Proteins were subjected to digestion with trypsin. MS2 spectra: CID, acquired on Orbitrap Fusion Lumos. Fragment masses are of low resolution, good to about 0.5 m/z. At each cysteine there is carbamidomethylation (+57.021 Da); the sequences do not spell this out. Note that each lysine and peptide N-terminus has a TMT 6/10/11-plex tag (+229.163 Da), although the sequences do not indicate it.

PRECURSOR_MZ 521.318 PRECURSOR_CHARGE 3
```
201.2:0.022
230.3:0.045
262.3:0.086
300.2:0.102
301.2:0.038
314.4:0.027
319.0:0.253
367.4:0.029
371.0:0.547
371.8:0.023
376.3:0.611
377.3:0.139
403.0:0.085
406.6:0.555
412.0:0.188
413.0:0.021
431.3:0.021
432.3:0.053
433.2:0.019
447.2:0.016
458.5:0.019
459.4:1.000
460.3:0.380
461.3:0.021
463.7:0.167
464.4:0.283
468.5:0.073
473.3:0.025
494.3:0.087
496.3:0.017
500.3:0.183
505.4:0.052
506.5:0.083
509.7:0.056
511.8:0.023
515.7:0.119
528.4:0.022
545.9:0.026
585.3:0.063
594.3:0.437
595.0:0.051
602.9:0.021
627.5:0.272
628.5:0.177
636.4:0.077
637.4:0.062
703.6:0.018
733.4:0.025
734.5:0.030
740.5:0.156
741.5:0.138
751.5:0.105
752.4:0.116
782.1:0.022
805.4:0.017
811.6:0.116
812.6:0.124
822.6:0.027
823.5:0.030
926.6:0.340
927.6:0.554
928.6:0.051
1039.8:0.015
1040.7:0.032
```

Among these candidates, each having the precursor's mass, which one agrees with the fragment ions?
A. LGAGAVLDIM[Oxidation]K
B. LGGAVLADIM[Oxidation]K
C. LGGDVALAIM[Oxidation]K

LGGAVLADIM[Oxidation]K, candidate B.

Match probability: 99%
Assigned peaks:
262.3: y2++
314.4: b5++
319.0: y3++
371.0: b6++
376.3: y1+
377.3: y1+ 13C
403.0: y5-H2O++
406.6: b7++
412.0: y5++
459.4: y6-H2O++
463.7: b8++
468.5: y6++
500.3: a4+
505.4: y2-H2O+
515.7: p-H2O+++
528.4: b4+
594.3: b10++
627.5: b5+
636.4: y3+
733.4: y4-H2O+
734.5: y4-NH3+
740.5: b6+
751.5: y4+
811.6: b7+
822.6: y5+
926.6: b8+